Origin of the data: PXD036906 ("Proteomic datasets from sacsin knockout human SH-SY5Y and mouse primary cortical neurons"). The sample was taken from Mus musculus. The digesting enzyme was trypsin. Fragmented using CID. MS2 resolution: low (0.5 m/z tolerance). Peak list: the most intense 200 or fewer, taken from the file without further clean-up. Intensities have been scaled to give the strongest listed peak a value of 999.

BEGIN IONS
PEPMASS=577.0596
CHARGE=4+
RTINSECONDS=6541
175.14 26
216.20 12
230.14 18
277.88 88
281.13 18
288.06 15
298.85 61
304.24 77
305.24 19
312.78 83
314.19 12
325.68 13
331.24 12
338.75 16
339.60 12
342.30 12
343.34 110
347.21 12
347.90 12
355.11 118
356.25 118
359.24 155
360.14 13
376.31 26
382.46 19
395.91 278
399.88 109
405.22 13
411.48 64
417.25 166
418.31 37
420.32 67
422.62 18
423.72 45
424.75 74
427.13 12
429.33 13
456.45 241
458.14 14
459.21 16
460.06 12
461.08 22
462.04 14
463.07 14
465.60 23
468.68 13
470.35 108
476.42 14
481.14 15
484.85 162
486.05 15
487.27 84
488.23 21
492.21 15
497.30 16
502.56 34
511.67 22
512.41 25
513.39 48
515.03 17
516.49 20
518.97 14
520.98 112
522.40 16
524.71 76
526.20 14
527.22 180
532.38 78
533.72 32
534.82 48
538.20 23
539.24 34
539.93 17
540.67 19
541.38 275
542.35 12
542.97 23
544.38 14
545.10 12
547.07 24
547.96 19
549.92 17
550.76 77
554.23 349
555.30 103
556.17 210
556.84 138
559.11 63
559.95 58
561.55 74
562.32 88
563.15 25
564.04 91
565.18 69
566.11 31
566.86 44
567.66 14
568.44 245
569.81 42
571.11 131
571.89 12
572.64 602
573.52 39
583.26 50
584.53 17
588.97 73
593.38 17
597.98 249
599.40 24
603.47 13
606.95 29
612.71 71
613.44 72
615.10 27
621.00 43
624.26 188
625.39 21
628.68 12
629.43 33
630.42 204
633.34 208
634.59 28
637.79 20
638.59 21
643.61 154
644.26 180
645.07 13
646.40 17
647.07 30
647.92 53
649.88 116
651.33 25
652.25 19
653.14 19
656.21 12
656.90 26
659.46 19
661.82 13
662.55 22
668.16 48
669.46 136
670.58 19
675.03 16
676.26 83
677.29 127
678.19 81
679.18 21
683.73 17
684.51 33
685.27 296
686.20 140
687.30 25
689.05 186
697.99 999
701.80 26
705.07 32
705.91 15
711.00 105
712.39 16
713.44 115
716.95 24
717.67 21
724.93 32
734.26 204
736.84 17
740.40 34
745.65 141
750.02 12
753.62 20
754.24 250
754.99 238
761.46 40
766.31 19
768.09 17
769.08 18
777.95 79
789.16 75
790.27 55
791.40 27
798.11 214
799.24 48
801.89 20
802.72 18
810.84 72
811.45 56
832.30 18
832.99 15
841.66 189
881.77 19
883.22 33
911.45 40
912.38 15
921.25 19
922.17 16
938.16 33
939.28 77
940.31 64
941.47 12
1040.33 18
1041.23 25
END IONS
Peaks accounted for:
mz,ion
697.99,b10++
572.64,prec-H2O++++
554.23,y4+
685.27,y5+
541.38,b7++
597.98,b8++
798.11,y13++
556.17,y9++
633.34,b9++
841.66,y14++
624.26,b3+
417.25,y3+
484.85,b6++
359.24,b1+
686.20,y5+ M+1
669.46,y11++
356.25,b4++
649.88,y16+++
520.98,y8++
343.34,y5++
399.88,y6++
555.30,y4+ M+1
487.27,b2+
312.78,b3++
911.45,y7+
418.31,y3+ M+1
175.14,y1+
625.39,b3+ M+1
488.23,b2+ M+1
912.38,y7+ M+1
360.14,b1+ M+1
Sequence: (+229.16)-EQHSQELLAELLMHLER
Posterior probability: 0.99
Could also be: none in contention
Modifications: a TMT 6/10/11-plex tag on the N-terminus
Theoretical neutral mass: 2304.2099 Da
Matched intensity: 41%
Bond coverage: 14 of 16
Protein: FAST kinase domain-containing protein 4 (Tbrg4, Q91YM4)
Residues: 195-211
Residues whose order the peaks leave open: Q5-E6, L15-E16